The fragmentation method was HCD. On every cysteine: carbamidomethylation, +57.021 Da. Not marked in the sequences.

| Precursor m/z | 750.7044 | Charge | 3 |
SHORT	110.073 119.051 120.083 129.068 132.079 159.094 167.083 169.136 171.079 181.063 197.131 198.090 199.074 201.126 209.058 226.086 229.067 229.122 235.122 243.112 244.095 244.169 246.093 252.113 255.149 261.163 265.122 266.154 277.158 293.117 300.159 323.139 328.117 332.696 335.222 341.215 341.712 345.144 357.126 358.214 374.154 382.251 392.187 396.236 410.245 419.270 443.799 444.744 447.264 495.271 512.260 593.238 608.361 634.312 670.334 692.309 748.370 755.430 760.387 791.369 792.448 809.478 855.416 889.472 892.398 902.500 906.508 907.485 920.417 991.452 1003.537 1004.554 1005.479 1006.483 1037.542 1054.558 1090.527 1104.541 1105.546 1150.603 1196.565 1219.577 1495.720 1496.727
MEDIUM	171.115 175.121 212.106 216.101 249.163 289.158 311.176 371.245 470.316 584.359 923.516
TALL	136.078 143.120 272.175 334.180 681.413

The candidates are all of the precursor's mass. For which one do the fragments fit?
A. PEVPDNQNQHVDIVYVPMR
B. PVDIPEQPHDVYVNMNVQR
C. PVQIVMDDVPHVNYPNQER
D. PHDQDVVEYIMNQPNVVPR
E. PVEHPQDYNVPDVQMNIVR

The answer is PHDQDVVEYIMNQPNVVPR, option D.

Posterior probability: 0.99
Fragment matches: 681.413 y6, 136.078 imm. Y, 272.175 y2, 371.245 y3, 216.101 int. DQ-28, 249.163 int. YI-28, 175.121 y1, 311.176 int. PNV, 212.106 int. PN, 584.359 y5, 923.516 y8, 470.316 y4, 255.149 y2-17, 277.158 int. YI, 692.309 b6, 1054.558 y9, 169.136 int. VP-28, 243.112 int. NQ, 246.093 int. MN, 1037.542 y9-17, 593.238 b5, 410.245 int. PNVV, 920.417 b8, 229.122 int. VE, 792.448 y7-17, 809.478 y7, 374.154 int. MNQ, 197.131 int. VP, 110.073 imm. H, 293.117 int. EY, 244.095 int. DQ, 1196.565 b10, 332.696 y6-17^2, 201.126 int. VE-28, 265.122 int. EY-28, 235.122 b2, 392.187 int. VEY